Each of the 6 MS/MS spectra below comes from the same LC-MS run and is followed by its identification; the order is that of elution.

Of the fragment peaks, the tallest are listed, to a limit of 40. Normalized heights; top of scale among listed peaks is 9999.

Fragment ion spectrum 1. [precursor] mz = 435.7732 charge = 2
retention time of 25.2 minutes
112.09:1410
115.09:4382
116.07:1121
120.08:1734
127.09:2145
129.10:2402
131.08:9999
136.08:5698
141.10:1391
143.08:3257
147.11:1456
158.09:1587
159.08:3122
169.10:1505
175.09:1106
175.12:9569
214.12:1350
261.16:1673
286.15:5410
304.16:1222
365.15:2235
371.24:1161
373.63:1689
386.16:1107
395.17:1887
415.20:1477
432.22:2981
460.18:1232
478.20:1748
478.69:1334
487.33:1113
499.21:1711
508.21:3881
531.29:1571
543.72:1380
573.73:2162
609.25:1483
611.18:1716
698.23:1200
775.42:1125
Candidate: AAAAVLLNK, strong
Calculated monoisotopic mass: 869.5335 Da; Matched intensity: 16%; Taxon: Triticum aestivum
Fragment ions:
115.09 → a2
143.08 → b2
129.10 → y1-H2O
261.16 → y2
147.11 → y1
214.12 → b3
487.33 → y4

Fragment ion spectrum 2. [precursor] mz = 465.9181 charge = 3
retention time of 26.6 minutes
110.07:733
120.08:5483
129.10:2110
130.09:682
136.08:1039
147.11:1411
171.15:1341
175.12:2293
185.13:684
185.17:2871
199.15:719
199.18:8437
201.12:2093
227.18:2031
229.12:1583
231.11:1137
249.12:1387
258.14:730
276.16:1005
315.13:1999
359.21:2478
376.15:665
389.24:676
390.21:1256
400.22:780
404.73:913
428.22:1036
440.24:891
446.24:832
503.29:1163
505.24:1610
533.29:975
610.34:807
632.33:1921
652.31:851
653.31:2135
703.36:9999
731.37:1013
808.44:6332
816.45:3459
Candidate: VLDIM[Oxidation]PTAVHQR, strong
Calculated monoisotopic mass: 1394.7340 Da; Matched intensity: 19%
Fragment ions:
808.44 → y7
185.17 → a2
175.12 → y1
404.73 → y7++
440.24 → y3
610.34 → y5
110.07 → Imm-H

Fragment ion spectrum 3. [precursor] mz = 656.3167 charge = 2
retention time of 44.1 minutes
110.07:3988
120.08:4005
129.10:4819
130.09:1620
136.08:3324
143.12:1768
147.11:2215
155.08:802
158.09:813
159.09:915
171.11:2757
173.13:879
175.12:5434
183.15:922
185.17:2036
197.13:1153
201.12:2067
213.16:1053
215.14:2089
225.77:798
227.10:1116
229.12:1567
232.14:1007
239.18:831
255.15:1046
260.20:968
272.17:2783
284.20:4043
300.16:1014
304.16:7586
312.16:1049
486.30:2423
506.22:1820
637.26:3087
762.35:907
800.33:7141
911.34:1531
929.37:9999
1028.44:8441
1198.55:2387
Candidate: LGIVEYMSDER, very strong
Calculated monoisotopic mass: 1310.6177 Da; Matched intensity: 63%
Fragment ions:
929.37 → y7
1028.44 → y8
304.16 → y2
800.33 → y6
175.12 → y1
284.20 → b3
136.08 → Imm-Y
637.26 → y5
171.11 → b2
1198.55 → y10
201.12 → internal-VE-CO
185.17 → internal-IV-CO
506.22 → y4
143.12 → a2
229.12 → internal-VE
213.16 → internal-IV
158.09 → y1-NH3

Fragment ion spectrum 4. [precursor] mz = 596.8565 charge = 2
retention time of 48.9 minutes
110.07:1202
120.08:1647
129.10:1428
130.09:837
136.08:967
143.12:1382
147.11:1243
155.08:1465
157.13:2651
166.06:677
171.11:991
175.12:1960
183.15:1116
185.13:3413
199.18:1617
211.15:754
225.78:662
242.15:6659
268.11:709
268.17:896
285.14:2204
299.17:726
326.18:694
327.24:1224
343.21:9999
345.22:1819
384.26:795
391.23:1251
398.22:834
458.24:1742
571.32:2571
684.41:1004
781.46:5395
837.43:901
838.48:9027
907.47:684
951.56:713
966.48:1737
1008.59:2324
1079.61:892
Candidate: LAGLGPIIDPAR, strong
Calculated monoisotopic mass: 1191.6976 Da; Matched intensity: 72%
Fragment ions:
343.21 → y3
838.48 → y8
242.15 → b3
781.46 → y7
185.13 → b2
157.13 → a2
571.32 → y5
1008.59 → y10
175.12 → y1
458.24 → y4
155.08 → internal-GP
143.12 → internal-GL-CO
391.23 → y7++
183.15 → internal-PI-CO
684.41 → y6
171.11 → internal-GL
268.17 → internal-LGP
211.15 → internal-PI
299.17 → internal-AGLG
951.56 → y9
326.18 → y3-NH3

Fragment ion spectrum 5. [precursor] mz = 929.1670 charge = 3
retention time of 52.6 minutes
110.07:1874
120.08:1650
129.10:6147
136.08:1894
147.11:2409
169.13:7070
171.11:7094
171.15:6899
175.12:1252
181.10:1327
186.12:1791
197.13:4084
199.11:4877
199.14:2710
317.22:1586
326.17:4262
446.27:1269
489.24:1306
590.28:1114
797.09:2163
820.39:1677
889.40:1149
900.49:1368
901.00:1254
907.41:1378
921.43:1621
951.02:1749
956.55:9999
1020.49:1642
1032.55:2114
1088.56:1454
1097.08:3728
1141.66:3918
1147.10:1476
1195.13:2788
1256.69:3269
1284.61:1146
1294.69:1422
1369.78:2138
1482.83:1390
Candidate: VVPTPVEYTTSEIIDGKPVNTVEGLK, very strong
Calculated monoisotopic mass: 2784.4797 Da; Matched intensity: 81%
Fragment ions:
956.55 → y9
171.11 → internal-GL
169.13 → internal-VP-CO
171.15 → a2
129.10 → y1-H2O
199.11 → internal-PT
326.17 → internal-PVE
197.13 → internal-VP
1141.66 → y11
1097.08 → y20++
1256.69 → y12
1195.13 → y22++
199.14 → b2
147.11 → y1
1369.78 → y13
1032.55 → y19++
136.08 → Imm-Y
186.12 → internal-GK
951.02 → y18++
317.22 → y3
1088.56 → y20-NH3++
900.49 → y17++
181.10 → internal-PT-H2O
489.24 → internal-PVEY
446.27 → y4
590.28 → internal-PVEYT

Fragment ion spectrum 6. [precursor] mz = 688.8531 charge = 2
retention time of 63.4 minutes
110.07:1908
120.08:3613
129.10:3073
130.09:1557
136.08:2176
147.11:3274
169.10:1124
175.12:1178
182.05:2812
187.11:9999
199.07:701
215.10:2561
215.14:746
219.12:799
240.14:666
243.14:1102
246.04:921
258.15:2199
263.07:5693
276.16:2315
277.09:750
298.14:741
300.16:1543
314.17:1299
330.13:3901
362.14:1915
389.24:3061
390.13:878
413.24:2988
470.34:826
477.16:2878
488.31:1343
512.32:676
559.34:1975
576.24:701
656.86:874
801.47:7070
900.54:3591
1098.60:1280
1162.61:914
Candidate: DVDM[Oxidation]VIEAVIEK, very strong
Calculated monoisotopic mass: 1375.6905 Da; Matched intensity: 77%
Fragment ions:
187.11 → a2
801.47 → y7
263.07 → internal-DM[Oxidation]
330.13 → b3
900.54 → y8
147.11 → y1
129.10 → y1-H2O
389.24 → y3
413.24 → internal-VIEA
477.16 → b4
215.10 → b2
276.16 → y2
258.15 → y2-H2O
559.34 → y5
362.14 → internal-VDM[Oxidation]
130.09 → y1-NH3
300.16 → internal-EAV
488.31 → y4
314.17 → internal-IEA
1098.60 → y10-CH4SO
243.14 → internal-IE
1162.61 → y10
656.86 → prec-CH4SO++
215.14 → internal-IE-CO
576.24 → b5

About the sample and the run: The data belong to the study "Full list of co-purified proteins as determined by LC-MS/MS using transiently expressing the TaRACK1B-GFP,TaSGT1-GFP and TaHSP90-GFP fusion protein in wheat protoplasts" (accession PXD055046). The sample was obtained from Triticum aestivum. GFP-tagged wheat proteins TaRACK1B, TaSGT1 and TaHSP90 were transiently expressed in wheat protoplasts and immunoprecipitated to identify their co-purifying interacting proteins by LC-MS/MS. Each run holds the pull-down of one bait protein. Protoplasts harvested 16 h after transfection, lysed, immunoprecipitated on beads, glycine elution; SDS lysis, overnight trypsin digestion, C18 desalting; nanoLC (Easy nLC) Q Exactive LC-MS/MS, data-dependent acquisition. Proteolytic enzyme: trypsin. Tandem mass spectra were obtained by HCD.